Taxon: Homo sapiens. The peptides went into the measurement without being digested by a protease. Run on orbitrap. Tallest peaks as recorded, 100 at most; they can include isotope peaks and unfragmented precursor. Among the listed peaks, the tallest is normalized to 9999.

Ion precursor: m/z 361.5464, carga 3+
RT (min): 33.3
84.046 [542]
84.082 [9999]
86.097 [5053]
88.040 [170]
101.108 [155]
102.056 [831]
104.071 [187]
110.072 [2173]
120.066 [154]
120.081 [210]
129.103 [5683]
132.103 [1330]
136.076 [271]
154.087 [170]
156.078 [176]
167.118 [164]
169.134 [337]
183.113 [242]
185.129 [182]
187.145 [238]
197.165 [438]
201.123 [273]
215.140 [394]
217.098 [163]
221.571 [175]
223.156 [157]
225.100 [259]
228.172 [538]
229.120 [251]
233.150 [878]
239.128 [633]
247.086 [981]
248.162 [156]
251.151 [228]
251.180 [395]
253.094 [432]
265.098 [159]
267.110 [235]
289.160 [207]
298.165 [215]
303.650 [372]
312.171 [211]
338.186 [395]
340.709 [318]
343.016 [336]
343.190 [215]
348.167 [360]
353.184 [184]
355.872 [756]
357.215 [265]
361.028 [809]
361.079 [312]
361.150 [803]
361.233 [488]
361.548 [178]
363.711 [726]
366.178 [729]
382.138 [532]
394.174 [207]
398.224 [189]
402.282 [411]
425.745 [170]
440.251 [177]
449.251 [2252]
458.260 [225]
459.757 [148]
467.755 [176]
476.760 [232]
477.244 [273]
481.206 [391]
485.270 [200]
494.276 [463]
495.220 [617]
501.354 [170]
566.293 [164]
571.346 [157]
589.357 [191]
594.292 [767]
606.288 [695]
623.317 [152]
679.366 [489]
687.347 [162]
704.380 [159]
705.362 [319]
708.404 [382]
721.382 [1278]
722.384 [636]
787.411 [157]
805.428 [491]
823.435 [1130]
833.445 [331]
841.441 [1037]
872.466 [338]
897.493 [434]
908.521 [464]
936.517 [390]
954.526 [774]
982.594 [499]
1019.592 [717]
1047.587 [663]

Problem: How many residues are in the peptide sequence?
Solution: Length: 9 residues.

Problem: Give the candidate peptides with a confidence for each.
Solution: KLDHEVKTL
Confidence in the match: 0.99

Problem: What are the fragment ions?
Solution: immonium E-18 (84.046), immonium K-17 (84.082), immonium L/I (86.097), immonium D (88.040), a1 (101.108), immonium E (102.056), immonium H (110.072), y1 (132.103), y2-18 (215.140), y2 (233.150), b4-17(2+) (239.128), b5-17(2+) (303.650), b6-17(2+) (353.184), parent-17(3+) (355.872), b3 (357.215), parent(3+) (361.548), y6(2+) (363.711), int(LDH) (366.178), int(DHE) (382.138), b7(2+) (425.745), int(EVKT) (458.260), b8-17(2+) (467.755), b4-17 (477.244), int(DHEV) (481.206), b4 (494.276), int(LDHE) (495.220), y5-18 (571.346), y5 (589.357), b5-17 (606.288), b5 (623.317), b6-18 (704.380), b6-17 (705.362), y6-18 (708.404), y7-18 (823.435), b7-17 (833.445), y7 (841.441), y8-18 (936.517), y8 (954.526)

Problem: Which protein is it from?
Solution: Biogenesis of lysosome-related organelles complex 1 subunit 1 (BLOC1S1, P78537), residues 83 to 91.

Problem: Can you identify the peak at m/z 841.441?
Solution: Identity of m/z 841.441: y7 - the last 7 residues (DHEVKTL), charge 1+.

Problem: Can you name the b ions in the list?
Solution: b3, b4, b5 and b7.